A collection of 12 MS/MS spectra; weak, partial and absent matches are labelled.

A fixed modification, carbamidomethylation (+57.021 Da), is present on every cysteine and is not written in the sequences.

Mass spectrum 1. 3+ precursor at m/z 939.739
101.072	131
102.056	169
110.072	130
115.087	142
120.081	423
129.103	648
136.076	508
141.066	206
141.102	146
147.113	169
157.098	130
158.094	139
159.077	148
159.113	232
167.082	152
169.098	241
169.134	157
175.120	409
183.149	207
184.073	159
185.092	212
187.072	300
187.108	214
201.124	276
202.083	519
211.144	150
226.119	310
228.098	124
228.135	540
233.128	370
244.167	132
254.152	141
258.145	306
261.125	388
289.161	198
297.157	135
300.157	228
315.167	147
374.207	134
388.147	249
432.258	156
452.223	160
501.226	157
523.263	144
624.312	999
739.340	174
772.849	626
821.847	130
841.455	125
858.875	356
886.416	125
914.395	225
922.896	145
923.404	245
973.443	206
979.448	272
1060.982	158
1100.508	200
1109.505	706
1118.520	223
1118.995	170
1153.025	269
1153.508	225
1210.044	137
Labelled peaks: none
Proposed peptide: not identified

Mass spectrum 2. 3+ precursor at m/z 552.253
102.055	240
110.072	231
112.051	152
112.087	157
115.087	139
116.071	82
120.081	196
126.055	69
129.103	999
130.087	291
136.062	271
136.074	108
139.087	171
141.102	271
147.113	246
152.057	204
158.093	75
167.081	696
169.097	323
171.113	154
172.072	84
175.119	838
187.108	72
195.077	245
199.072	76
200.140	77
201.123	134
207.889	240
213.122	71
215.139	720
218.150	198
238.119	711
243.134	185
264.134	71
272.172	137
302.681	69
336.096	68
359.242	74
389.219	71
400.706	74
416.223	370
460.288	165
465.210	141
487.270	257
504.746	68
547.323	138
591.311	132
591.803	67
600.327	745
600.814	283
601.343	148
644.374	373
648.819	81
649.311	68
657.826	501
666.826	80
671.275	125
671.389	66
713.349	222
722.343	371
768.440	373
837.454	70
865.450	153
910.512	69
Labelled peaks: imm E (102.055); imm R-NH3 (112.087); y1-NH3 (158.093); y1 (175.119); a2 (215.139); b2 (243.134); y3 (359.242); y4 (460.288); y5 (547.323); y6 (644.374); y11(2+) (649.311); y12-H3PO4(2+) (657.826); y13-H3PO4(2+) (722.343)
Proposed peptide: LEDNRTDS(ph)PSTAIR, fairly confident, 90%; else LEDNRT(ph)DSPSTAIR, doubtful, 5%
The doubt is over which residue is modified.

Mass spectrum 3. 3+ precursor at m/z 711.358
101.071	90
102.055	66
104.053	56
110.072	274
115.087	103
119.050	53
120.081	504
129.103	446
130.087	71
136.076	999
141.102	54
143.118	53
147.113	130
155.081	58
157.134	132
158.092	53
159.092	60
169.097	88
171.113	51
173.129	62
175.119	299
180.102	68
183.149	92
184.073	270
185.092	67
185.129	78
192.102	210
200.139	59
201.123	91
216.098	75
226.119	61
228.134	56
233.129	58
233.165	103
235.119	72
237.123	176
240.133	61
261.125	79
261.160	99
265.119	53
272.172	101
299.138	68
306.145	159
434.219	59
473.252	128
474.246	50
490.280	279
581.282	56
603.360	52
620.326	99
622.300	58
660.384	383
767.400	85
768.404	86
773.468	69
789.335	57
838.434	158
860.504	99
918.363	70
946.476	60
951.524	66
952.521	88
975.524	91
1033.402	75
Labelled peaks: imm H (110.072); imm F (120.081); a2 (157.134); y1-NH3 (158.092); y1 (175.119); b2 (185.129); y4-NH3 (473.252); y4 (490.280); y5 (603.360); b7-H3PO4 (622.300); y6 (660.384); y7 (773.468); y8 (860.504); b10-H3PO4 (946.476); y9 (975.524)
Proposed peptide: ALSSGHS(ph)PLNLDSLGLPAFR, fairly confident, 85%; else ALSS(ph)GHSPLNLDSLGLPAFR, doubtful, 5%; else ALS(ph)SGHSPLNLDSLGLPAFR, doubtful, 5%
The doubt is over which residue is modified.

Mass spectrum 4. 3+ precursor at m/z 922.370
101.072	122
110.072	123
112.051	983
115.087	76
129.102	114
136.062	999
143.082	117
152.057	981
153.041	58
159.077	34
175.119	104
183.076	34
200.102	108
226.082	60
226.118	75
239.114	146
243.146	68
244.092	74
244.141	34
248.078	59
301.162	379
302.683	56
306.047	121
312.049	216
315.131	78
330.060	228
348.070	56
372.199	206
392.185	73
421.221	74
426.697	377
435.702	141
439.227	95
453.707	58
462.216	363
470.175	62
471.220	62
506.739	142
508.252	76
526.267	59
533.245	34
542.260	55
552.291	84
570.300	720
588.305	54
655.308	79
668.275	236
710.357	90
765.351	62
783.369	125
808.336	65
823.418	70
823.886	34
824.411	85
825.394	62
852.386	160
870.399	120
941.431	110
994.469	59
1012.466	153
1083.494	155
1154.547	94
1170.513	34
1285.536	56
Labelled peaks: none
Proposed peptide: unassigned

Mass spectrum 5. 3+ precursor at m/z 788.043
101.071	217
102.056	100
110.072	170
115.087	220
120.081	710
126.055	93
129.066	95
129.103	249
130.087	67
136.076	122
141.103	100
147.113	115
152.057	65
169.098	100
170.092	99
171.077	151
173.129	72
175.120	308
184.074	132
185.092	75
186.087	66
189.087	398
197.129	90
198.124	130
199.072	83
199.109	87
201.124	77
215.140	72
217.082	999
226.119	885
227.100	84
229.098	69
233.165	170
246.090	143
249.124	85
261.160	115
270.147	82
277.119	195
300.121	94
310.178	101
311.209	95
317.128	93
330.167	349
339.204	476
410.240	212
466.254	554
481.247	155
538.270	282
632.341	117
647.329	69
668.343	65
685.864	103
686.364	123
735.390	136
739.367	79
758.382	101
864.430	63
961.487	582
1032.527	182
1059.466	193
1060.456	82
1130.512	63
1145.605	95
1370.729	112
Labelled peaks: imm Q (101.071); imm E (102.056); imm H (110.072); imm F (120.081); internal-AP-CO (141.103); internal-AP (169.098); internal-TV-CO (173.129); y1 (175.120); a2 (189.087); internal-VP (197.129); internal-PQ-CO (198.124); b2-H2O (199.072); internal-PE-CO (199.109); internal-TV (201.124); b2 (217.082); internal-PQ (226.119); internal-PE (227.100); internal-LF-CO (233.165); internal-FE-CO (249.124); internal-LF (261.160); internal-FE (277.119); y5(2+) (317.128); b3 (330.167); internal-PQI (339.204); internal-PQIA (410.240); y4 (466.254); y9-H3PO4(2+) (481.247); y13-H3PO4(2+) (685.864); y13-H3PO4(2+) isotope (686.364); y7-H3PO4 (735.390); y8-H3PO4 (864.430); y9-H3PO4 (961.487); y10-H3PO4 (1032.527); y9 (1059.466); y9 isotope (1060.456); y10 (1130.512); y11-H3PO4 (1145.605); y13-H3PO4 (1370.729)
Proposed peptide: SELFESTVPQIAPESLS(ph)PGHR as its M+1 isotope, fairly confident, 95%

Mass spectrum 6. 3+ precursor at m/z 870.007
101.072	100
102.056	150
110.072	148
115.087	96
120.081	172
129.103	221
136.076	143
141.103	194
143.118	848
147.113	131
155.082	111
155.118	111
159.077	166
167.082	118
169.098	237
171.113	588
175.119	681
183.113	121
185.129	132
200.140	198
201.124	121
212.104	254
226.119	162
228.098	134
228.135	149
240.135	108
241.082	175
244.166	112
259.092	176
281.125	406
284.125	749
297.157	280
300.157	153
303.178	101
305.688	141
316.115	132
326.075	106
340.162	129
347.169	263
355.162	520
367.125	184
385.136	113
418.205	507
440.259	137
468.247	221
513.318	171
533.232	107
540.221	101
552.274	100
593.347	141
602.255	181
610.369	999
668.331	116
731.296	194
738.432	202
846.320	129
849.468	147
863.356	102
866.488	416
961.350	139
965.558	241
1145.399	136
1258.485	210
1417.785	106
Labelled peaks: none
Proposed peptide: unidentified

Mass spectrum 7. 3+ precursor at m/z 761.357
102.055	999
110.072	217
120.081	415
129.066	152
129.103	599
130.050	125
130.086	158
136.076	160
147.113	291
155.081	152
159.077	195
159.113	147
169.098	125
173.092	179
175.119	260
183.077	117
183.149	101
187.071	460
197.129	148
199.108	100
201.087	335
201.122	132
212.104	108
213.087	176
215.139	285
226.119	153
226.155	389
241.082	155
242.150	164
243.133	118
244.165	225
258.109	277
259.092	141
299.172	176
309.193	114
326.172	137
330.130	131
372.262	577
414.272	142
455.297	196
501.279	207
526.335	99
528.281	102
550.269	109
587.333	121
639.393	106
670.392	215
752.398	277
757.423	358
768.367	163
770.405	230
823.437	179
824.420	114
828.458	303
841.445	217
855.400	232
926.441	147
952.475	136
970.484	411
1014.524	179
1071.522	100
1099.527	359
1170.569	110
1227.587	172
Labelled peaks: a1 (102.055); internal-AG (129.066); y1-H2O (129.103); y1-NH3 (130.086); y1 (147.113); internal-AS (159.077); internal-EA-CO (173.092); internal-EA-H2O (183.077); internal-GE (187.071); internal-EA (201.087); a2 (215.139); internal-PK (226.155); internal-EE-H2O (241.082); b2 (243.133); internal-EAG (258.109); internal-EE (259.092); internal-EAE (330.130); y3 (372.262); y4-H3PO4 (455.297); y5-H3PO4 (526.335); b4 (528.281); b9(2+) (550.269); y7-H3PO4 (670.392); b6-H2O (752.398); y8-H3PO4 (757.423); y7 (768.367); b6 (770.405); b7-H2O (823.437); b7-NH3 (824.420); y9-H3PO4 (828.458); b7 (841.445); y8 (855.400); y9 (926.441); b8-H2O (952.475); b8 (970.484); y11-H3PO4 (1014.524); a9 (1071.522); b9 (1099.527); b10 (1170.569); b11 (1227.587)
Proposed peptide: EIERLEAEEAGEASGSAT(ph)PKK, confident, 98%

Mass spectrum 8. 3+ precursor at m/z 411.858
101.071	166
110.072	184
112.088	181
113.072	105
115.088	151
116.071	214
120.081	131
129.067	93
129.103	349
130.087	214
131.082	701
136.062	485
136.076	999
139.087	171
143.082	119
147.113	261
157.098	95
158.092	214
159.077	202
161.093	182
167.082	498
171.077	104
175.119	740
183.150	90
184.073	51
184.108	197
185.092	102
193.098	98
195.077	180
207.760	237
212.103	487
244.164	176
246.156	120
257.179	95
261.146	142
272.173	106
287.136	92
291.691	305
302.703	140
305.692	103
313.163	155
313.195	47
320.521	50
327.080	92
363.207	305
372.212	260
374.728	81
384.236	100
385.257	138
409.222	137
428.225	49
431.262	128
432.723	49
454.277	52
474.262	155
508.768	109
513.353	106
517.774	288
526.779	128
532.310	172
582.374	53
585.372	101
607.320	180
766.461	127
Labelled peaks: imm R-NH3 (112.088); imm Y (136.076); y1-NH3 (158.092); a2 (161.093); b2-H2O (171.077); y1 (175.119); y2 (246.156); y3 (409.222); b4-H2O (428.225); y8-H3PO4(2+) (474.262); y9-H3PO4(2+) (517.774); y5 (607.320)
Proposed peptide: TSTRT(ph)PTYAR, tentative, 45%; else TST(ph)RTPTYAR, doubtful, 25%; else TS(ph)TRTPTYAR, doubtful, 15%; else T(ph)STRTPTYAR, doubtful, 10%
The doubt is over which residue is modified.

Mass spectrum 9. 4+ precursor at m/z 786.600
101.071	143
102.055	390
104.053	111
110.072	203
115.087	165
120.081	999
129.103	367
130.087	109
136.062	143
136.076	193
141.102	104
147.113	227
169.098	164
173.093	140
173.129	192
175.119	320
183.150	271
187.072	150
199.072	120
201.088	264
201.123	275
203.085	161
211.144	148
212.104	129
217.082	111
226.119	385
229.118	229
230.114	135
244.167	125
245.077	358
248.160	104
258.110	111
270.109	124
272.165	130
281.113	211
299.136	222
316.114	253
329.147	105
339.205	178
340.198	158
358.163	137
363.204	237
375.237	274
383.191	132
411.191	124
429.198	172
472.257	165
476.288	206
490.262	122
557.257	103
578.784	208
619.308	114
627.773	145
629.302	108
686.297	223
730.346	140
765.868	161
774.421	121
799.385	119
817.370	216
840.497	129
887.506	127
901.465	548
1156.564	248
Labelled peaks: imm Q (101.071); imm E (102.055); imm M (104.053); y1 (175.119); a2 (201.123); b2 (229.118); internal-SLA (272.165); internal-DEA (316.114); internal-EAQ (329.147); internal-PNK (340.198); b3 (358.163); y3 (375.237); b4-H2O (411.191); b4 (429.198); y4-H2O (472.257); y4 (490.262); b5 (557.257); y10-H3PO4(2+) (578.784); y5 (619.308); y10(2+) (627.773); y11-H3PO4(2+) (629.302); b6 (686.297); y14-H3PO4(2+) (765.868); b7 (799.385); y7-H3PO4 (817.370); y10-H3PO4 (1156.564)
Proposed peptide: LDEAQELADEAESLAMATPNKS(ph)EEDLSR as its M+1 isotope, confident, 99%

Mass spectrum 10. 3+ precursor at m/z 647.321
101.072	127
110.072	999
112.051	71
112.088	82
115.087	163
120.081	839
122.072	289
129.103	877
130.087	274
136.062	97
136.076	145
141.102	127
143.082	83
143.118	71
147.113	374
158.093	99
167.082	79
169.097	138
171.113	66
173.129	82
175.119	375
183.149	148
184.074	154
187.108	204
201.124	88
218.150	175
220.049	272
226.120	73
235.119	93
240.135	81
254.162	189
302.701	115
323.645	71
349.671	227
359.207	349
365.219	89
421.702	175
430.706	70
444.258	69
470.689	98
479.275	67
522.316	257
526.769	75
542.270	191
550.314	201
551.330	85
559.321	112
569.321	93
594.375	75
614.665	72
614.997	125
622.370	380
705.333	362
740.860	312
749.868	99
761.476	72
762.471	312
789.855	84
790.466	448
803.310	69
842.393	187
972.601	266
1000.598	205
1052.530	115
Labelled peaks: imm H (110.072); imm R-NH3 (112.088); imm Y (136.076); y1-NH3 (158.093); y1 (175.119); internal-APA (240.135); b2 (254.162); y3 (359.207); y7-H3PO4(2+) (421.702); b9(2+) (444.258); y7(2+) (470.689); y9-H3PO4(2+) (526.769); y5-H3PO4 (542.270); b5 (551.330); a6 (594.375); parent-H3PO4(3+) (614.665); parent-H3PO4(3+) isotope (614.997); b6 (622.370); y6-H3PO4 (705.333); a8 (762.471); b8 (790.466); y6 (803.310); y7-H3PO4 (842.393); a10 (972.601); b10 (1000.598); y9-H3PO4 (1052.530)
Proposed peptide: RPLPSAPAPLHYNS(ph)PSR, confident, 98%

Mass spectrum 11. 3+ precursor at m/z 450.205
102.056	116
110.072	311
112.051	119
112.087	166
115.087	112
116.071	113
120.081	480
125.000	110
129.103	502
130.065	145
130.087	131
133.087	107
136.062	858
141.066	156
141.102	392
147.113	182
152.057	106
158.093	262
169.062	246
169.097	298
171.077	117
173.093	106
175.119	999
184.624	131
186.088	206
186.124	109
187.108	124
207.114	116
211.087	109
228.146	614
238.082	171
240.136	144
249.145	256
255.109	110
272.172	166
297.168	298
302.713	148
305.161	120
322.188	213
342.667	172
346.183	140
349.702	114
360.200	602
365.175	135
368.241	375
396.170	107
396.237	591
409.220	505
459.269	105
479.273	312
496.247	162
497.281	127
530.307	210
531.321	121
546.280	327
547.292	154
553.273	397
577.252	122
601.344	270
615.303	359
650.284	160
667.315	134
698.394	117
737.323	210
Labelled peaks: imm R-NH3 (112.087); imm F (120.081); y1-NH3 (158.093); y1 (175.119); b2 (228.146); b5-H3PO4(2+) (249.145); b3-H3PO4 (297.168); y2-NH3 (305.161); y2 (322.188); b4-H3PO4 (396.237); y3 (409.220); y4 (496.247); b5-H3PO4 (497.281); y5 (553.273); b5-H2O (577.252); y6-NH3 (650.284); y6 (667.315); y7-NH3 (737.323)
Proposed peptide: RAS(ph)VTSNGSSFR, confident, 99%

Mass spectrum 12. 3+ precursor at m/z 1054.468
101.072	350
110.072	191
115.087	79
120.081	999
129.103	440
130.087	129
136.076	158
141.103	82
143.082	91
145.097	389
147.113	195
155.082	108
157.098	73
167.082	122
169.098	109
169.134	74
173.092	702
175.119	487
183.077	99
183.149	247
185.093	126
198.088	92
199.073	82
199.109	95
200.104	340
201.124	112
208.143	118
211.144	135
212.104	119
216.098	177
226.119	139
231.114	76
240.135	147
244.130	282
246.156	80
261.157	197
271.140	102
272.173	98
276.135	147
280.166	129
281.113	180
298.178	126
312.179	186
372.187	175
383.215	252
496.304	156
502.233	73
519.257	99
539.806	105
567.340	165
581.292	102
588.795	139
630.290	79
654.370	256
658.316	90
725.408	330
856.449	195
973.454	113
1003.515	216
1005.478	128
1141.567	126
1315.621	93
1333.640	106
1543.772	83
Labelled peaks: none
Proposed peptide: unknown

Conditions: The sample was prepared from Neurospora crassa. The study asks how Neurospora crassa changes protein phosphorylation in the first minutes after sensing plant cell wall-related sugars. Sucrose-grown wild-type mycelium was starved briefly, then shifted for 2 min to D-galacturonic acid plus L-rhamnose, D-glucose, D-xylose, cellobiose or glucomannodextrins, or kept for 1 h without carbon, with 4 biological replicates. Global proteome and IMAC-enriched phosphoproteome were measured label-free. For these measurements the instrument was Q Exactive.